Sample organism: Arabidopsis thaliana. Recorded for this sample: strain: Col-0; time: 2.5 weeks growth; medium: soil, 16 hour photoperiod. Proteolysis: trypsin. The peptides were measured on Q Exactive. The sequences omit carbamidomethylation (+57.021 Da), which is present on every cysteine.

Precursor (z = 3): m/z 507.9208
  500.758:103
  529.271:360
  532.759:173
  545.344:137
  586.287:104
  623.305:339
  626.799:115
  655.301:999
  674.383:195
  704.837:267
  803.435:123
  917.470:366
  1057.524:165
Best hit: IVGMGM[Oxidation]NEEELKR
Match confidence: 70%
Runners-up: IVGM[Oxidation]GMNEEELKR (confidence 30%)
Too few site-determining ions to place the modification firmly.
Peak labels (first sequence): y_4 = 545.34; y_5 = 674.38; y_6 = 803.44; y_7 = 917.47; y_8++ = 532.76; y_11++ = 655.30; y_12++ = 704.84; y_8-CH4SO++ = 500.76; y_11-CH4SO++ = 623.31